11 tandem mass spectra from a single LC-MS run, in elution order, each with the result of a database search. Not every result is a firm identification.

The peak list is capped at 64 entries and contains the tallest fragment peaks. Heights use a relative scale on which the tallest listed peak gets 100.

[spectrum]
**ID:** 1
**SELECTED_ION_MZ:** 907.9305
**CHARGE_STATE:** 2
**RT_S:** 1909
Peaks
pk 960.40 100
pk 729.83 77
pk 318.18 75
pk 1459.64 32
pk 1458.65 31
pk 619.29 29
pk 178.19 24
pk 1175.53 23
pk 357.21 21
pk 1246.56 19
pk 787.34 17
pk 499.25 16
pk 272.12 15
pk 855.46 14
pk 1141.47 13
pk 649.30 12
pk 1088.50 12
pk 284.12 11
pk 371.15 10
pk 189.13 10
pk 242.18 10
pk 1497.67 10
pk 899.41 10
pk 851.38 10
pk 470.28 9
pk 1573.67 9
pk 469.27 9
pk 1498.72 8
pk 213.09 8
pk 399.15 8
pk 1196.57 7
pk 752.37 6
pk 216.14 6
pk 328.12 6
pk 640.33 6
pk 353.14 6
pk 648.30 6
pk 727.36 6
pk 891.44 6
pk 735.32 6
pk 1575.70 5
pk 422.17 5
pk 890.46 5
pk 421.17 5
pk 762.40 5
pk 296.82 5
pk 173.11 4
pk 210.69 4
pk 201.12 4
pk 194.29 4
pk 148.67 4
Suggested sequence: IKDPDASKPEDWDER[Methyl] [0.80]; alternatively IKDPDASKPEDWDE[Methyl]R [0.05]
The fragments leave the site open.
Protein match: Calreticulin (CALR, P27797); Protein positions: 208-222; Protein's organism: Homo sapiens
Peaks accounted for, taking the likeliest candidate: 189.13 -> y(1)+; 318.18 -> y(2)+; 619.29 -> y(4)+; 960.40 -> y(7)+; 1088.50 -> y(8)+; 1175.53 -> y(9)+; 1246.56 -> y(10)+; 1458.65 -> y(12)+; 729.83 -> y(12)++; 1573.67 -> y(13)+; 787.34 -> y(13)++; 851.38 -> y(14)++; 242.18 -> b(2)+; 357.21 -> b(3)+; 640.33 -> b(6)+; 727.36 -> b(7)+; 855.46 -> b(8)+; 1196.57 -> b(11)+; 1497.67 -> b(13)+; 899.41 -> p-NH3++; 213.09 -> int. DP; 216.14 -> int. SK; 284.12 -> int. PDA; 328.12 -> int. DPD; 371.15 -> int. PDAS; 399.15 -> int. DPDA; 499.25 -> int. PDASK; 1459.64 -> y(12)+ M+1

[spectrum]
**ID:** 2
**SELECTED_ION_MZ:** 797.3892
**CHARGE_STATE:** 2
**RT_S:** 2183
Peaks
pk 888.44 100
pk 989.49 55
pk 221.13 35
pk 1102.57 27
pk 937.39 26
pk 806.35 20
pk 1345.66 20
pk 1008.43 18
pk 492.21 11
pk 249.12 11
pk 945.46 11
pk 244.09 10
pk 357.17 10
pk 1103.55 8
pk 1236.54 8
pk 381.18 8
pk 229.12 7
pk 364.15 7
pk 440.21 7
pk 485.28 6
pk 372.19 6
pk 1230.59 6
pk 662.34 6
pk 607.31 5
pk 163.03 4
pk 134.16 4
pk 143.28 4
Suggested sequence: TFDQLTPEE[Methyl]SKER [0.30]; alternatively TFDQLTPEESKE[Methyl]R [0.30]; alternatively TFDQLTPEESKER[Methyl] [0.10]; alternatively TFDQLTPEESK[Methyl]ER [0.10]
The fragments leave the site open.
Protein match: Calumenin (CALU, O43852); Protein positions: 60-72; Protein's organism: Homo sapiens
Peaks accounted for, taking the likeliest candidate: 662.34 -> y(5)+; 888.44 -> y(7)+; 989.49 -> y(8)+; 1102.57 -> y(9)+; 1345.66 -> y(11)+; 249.12 -> b(2)+; 364.15 -> b(3)+; 492.21 -> b(4)+; 607.31 -> y(10)-NH3++; 221.13 -> a(2)+; 244.09 -> int. DQ; 357.17 -> int. DQL

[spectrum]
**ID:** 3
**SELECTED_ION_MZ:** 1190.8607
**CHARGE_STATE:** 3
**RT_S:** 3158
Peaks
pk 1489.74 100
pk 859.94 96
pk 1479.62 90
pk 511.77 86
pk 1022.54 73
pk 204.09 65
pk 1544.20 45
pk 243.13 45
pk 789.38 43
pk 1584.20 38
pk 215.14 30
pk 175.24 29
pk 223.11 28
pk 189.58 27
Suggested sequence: ELLQESQEEEEEEEEEMPSKDPSPEPPSRR picked at isotope +1 [0.60]
Peaks accounted for: 1022.54 -> y(9)+; 511.77 -> y(9)++; 243.13 -> b(2)+; 1479.62 -> b(25)++; 215.14 -> a(2)+

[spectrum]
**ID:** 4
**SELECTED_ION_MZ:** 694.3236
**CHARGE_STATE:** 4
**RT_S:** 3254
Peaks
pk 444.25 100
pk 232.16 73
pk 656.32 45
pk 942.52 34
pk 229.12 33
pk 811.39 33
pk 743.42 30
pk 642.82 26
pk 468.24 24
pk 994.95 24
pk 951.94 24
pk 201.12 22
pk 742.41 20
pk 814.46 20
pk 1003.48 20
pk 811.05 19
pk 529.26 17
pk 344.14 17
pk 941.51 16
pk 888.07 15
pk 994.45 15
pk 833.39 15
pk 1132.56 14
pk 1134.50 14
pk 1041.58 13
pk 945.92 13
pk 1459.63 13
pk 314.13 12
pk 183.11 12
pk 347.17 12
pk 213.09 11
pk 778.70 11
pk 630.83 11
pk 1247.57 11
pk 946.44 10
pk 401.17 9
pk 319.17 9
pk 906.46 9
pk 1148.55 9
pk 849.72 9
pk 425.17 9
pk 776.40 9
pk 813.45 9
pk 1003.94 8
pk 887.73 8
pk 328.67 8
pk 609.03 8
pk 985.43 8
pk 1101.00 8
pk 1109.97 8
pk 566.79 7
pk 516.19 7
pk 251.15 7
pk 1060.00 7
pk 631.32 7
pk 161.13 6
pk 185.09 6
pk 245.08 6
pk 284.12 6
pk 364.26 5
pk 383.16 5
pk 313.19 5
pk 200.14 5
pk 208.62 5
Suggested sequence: not identified

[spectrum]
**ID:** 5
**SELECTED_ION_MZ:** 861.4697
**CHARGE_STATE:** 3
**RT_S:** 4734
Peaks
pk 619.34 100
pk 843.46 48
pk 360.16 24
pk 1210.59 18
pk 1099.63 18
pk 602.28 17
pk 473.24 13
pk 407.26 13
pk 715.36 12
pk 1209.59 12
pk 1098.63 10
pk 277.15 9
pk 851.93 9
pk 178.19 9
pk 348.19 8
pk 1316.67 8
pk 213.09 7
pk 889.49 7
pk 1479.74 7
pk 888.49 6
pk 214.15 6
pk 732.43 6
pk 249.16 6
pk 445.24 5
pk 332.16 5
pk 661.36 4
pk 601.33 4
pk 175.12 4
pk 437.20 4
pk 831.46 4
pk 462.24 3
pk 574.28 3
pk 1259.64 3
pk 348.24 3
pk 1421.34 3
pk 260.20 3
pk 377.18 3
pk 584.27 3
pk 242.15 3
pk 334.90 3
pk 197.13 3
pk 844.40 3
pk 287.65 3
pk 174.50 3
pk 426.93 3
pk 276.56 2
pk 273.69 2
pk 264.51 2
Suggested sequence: LYPEAEEIGASVRDLPGLKTPLGR picked at isotope +1 [0.40]
Peaks accounted for: 175.12 -> y(1)+; 277.15 -> b(2)+; 574.28 -> b(5)+; 1259.64 -> b(12)+; 249.16 -> a(2)+

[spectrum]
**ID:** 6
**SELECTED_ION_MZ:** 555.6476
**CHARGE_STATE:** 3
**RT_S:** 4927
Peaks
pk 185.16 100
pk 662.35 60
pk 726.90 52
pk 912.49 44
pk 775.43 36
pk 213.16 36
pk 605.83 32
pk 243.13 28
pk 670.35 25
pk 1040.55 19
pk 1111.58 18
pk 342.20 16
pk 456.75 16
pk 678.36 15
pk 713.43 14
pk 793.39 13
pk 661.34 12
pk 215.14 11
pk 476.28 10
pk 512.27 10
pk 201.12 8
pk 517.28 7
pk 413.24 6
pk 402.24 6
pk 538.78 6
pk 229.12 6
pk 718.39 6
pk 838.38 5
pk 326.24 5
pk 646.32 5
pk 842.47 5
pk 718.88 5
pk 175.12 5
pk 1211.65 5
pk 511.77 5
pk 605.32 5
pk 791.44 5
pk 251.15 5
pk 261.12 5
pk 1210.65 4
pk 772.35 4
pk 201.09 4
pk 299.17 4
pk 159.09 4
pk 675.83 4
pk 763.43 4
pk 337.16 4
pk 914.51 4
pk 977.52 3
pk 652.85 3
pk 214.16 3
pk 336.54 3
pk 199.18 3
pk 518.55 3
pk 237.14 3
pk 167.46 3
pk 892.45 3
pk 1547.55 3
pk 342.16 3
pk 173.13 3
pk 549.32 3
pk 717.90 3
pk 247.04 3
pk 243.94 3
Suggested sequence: LVLEVAQHLGESTVR[Methyl] [0.35]; alternatively LVLEVAQHLGE[Methyl]STVR [0.30]
The fragments leave the site open.
Peaks accounted for, taking the likeliest candidate: 476.28 -> y(4)+; 605.32 -> y(5)+; 662.35 -> y(6)+; 775.43 -> y(7)+; 912.49 -> y(8)+; 456.75 -> y(8)++; 1040.55 -> y(9)+; 1111.58 -> y(10)+; 1210.65 -> y(11)+; 605.83 -> y(11)++; 670.35 -> y(12)++; 726.90 -> y(13)++; 213.16 -> b(2)+; 326.24 -> b(3)+; 512.27 -> y(9)-NH3++; 661.34 -> y(12)-H2O++; 185.16 -> a(2)+; 173.13 -> int. TV-CO; 201.12 -> int. TV; 215.14 -> int. LE-CO; 229.12 -> int. EV; 243.13 -> int. LE; 251.15 -> int. HL; 299.17 -> int. VAQ; 337.16 -> int. AQH; 342.20 -> int. VLE; 214.16 -> b(2)+ M+1; 1211.65 -> y(11)+ M+1

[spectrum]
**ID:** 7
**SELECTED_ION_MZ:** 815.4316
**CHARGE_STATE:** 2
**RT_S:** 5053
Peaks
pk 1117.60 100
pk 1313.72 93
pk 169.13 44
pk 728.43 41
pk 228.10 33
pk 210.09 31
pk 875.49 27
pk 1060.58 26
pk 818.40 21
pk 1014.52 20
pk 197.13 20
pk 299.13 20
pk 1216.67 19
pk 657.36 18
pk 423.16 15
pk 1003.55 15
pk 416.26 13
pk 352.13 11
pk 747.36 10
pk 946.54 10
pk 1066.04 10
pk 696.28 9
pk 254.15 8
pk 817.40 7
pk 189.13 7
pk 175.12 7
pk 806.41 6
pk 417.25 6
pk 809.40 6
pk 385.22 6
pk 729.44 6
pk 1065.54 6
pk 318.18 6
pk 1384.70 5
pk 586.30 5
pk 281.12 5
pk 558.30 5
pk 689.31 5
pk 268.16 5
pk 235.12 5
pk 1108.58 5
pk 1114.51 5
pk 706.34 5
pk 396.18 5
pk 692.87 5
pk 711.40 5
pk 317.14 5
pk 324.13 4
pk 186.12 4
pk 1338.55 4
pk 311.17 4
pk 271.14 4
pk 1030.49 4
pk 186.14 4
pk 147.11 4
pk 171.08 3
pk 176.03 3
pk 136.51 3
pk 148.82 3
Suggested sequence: GSTAPVGGGAFPTIVE[Methyl]R [0.65]; alternatively GSTAPVGGGAFPTIVER[Methyl] [0.25]
The fragments leave the site open.
Protein match: Protein disulfide-isomerase A6 (PDIA6, Q15084); Protein positions: 393-409; Protein's organism: Homo sapiens
Peaks accounted for, taking the likeliest candidate: 175.12 -> y(1)+; 318.18 -> y(2)+; 417.25 -> y(3)+; 728.43 -> y(6)+; 875.49 -> y(7)+; 946.54 -> y(8)+; 1003.55 -> y(9)+; 1060.58 -> y(10)+; 1117.60 -> y(11)+; 1216.67 -> y(12)+; 1313.72 -> y(13)+; 657.36 -> y(13)++; 317.14 -> b(4)+; 711.40 -> y(6)-NH3+; 228.10 -> b(3)-H2O+; 299.13 -> b(4)-H2O+; 396.18 -> b(5)-H2O+; 169.13 -> int. PV-CO; 197.13 -> int. PV; 254.15 -> int. PVG; 268.16 -> int. APV; 311.17 -> int. PVGG

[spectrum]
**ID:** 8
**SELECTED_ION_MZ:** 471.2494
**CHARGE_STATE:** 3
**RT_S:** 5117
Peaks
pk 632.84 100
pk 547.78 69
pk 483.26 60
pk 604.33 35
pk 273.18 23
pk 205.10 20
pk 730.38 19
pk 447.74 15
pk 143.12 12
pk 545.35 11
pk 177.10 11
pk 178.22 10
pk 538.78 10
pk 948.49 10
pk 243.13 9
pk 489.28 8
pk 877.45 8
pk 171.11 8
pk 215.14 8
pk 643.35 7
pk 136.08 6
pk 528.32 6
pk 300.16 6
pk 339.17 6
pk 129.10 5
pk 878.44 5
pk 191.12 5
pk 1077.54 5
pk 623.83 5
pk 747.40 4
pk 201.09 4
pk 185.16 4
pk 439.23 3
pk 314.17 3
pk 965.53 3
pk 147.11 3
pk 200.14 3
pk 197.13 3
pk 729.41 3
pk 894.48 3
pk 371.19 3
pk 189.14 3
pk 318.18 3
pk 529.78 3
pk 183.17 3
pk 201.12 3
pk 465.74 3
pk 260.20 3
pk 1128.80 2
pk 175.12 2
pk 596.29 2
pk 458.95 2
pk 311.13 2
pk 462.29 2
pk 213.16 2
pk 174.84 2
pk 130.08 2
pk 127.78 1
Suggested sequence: FGLEAFSDSLR[Methyl]R [0.80]; alternatively FGLEAFSDSLRR[Methyl] [0.05]
The fragments leave the site open.
Protein match: Retinol dehydrogenase 5 (RDH5, Q92781); Protein positions: 180-191; Protein's organism: Homo sapiens
Peaks accounted for, taking the likeliest candidate: 175.12 -> y(1)+; 545.35 -> y(4)+; 273.18 -> y(4)++; 894.48 -> y(7)+; 447.74 -> y(7)++; 483.26 -> y(8)++; 547.78 -> y(9)++; 604.33 -> y(10)++; 632.84 -> y(11)++; 205.10 -> b(2)+; 318.18 -> b(3)+; 528.32 -> y(4)-NH3+; 643.35 -> y(5)-NH3+; 730.38 -> y(6)-NH3+; 877.45 -> y(7)-NH3+; 439.23 -> y(7)-NH3++; 948.49 -> y(8)-NH3+; 1077.54 -> y(9)-NH3+; 538.78 -> y(9)-H2O++; 623.83 -> y(11)-H2O++; 177.10 -> a(2)+; 143.12 -> int. GL-CO; 171.11 -> int. GL; 201.09 -> int. EA; 201.12 -> int. SL; 215.14 -> int. LE-CO; 243.13 -> int. LE; 300.16 -> int. GLE; 314.17 -> int. LEA; 371.19 -> int. GLEA

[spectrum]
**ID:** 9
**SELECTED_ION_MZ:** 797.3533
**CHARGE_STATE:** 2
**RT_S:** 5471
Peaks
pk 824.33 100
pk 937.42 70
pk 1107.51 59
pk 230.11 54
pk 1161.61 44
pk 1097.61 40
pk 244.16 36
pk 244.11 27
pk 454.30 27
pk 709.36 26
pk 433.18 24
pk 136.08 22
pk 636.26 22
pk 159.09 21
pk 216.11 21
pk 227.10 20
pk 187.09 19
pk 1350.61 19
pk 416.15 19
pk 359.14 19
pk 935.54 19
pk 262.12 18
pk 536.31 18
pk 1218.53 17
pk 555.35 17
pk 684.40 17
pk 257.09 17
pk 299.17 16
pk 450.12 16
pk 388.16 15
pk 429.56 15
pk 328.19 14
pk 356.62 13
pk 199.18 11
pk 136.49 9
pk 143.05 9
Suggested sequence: GWDQGLLGMC[Carbamidomethyl]E[Methyl]GEK [0.20]; alternatively GWDQGLLGMC[Carbamidomethyl]EGE[Methyl]K [0.20]
The fragments leave the site open.
Peaks accounted for, taking the likeliest candidate: 636.26 -> y(5)+; 824.33 -> y(7)+; 937.42 -> y(8)+; 1107.51 -> y(10)+; 1350.61 -> y(12)+; 244.11 -> b(2)+; 359.14 -> b(3)+; 1218.53 -> y(11)-NH3+; 216.11 -> a(2)+; 159.09 -> imm. W

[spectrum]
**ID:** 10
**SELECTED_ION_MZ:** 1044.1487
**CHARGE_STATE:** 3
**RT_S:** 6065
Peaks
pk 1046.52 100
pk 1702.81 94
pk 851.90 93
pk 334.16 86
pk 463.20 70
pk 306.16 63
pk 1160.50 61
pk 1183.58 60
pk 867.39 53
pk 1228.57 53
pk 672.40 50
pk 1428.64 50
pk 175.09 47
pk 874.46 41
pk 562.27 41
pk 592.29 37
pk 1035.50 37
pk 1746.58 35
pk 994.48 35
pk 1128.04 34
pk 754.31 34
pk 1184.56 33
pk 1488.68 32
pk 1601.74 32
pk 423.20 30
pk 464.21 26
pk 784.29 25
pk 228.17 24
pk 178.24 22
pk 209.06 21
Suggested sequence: FWEVISDEHGIDPTGTYHGDSDLQLE[Methyl]R [0.25]; alternatively FWEVISDEHGIDPTGTYHGDSDLQLER[Methyl] [0.10]
The fragments leave the site open.
Peaks accounted for, taking the likeliest candidate: 672.40 -> y(5)+; 874.46 -> y(7)+; 1046.52 -> y(9)+; 1183.58 -> y(10)+; 592.29 -> y(10)++; 1702.81 -> y(15)+; 851.90 -> y(15)++; 994.48 -> y(18)++; 1228.57 -> y(22)++; 334.16 -> b(2)+; 463.20 -> b(3)+; 562.27 -> b(4)+; 1428.64 -> b(12)+; 306.16 -> a(2)+; 423.20 -> int. HGID

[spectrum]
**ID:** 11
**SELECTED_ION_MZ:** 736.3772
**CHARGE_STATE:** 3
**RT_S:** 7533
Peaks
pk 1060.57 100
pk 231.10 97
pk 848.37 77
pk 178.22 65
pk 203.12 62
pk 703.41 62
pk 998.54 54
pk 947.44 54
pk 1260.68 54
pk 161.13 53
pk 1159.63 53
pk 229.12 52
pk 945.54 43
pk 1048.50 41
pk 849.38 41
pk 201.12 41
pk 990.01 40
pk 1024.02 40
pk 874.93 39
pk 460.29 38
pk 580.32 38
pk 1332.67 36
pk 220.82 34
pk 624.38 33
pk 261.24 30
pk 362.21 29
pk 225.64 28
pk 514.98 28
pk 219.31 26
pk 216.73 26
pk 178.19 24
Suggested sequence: unassigned

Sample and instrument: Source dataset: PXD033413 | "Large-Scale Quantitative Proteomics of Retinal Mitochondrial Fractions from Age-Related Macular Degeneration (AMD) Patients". The sample analysed here came from Homo sapiens. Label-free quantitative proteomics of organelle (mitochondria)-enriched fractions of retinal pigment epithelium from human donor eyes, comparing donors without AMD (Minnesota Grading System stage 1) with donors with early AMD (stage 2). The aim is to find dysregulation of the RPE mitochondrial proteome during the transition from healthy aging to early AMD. enzyme=trypsin. Measured on Orbitrap Fusion Lumos.